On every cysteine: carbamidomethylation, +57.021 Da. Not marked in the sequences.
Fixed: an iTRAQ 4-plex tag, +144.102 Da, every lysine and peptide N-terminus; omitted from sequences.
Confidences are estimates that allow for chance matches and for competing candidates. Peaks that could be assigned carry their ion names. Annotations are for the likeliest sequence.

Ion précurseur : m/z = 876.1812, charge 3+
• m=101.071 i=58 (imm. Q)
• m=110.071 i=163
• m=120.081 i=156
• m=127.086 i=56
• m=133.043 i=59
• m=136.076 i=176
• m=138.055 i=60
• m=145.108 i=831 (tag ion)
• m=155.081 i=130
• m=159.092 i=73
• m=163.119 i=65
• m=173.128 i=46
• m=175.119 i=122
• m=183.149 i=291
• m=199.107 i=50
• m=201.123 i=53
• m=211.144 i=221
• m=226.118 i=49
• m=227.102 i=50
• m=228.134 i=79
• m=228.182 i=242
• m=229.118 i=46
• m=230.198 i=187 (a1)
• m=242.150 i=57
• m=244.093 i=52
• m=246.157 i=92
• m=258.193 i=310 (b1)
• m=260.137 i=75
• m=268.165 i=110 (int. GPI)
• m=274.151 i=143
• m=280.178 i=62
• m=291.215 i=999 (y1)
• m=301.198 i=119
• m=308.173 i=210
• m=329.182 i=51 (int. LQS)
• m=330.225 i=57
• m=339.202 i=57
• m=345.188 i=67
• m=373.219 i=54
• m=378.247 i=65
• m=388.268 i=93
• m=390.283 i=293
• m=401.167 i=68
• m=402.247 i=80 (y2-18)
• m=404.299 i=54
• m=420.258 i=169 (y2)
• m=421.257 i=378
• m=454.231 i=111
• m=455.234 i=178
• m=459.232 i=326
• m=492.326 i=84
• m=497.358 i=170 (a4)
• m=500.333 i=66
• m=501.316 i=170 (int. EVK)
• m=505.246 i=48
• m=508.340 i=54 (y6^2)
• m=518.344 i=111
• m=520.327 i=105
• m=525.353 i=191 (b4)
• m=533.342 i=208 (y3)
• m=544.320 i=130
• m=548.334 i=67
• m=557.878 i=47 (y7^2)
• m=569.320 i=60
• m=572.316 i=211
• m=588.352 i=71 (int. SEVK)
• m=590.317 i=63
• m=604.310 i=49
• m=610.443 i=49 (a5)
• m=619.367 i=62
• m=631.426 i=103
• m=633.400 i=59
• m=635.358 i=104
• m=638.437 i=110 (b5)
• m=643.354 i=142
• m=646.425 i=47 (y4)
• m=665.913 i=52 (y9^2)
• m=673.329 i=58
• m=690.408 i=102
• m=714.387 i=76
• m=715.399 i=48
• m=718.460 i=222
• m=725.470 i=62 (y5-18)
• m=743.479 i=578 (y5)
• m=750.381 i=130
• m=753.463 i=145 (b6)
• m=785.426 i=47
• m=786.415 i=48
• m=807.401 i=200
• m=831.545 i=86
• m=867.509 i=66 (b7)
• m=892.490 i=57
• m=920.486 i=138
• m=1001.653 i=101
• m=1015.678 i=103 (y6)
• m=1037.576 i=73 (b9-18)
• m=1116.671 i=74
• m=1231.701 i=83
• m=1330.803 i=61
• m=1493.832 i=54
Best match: IGPILDNSTLQSEVKPILEK
Probability: 99%
Monoisotopic mass: 2625.5318 Da | Mass error: -3.8 ppm | Share of listed intensity explained: 39% | Bonds covered: 13 of 19 | Protein's organism: Mus musculus | Neutral mass: 2625.522 Da | Stretches of unproven order: G2-I4, S8-Q11, S12-E13

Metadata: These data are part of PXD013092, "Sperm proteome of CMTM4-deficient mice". The biological source of the sample is Mus musculus. Proteins were cut into peptides with trypsin. What were the spectra measured on? Q Exactive.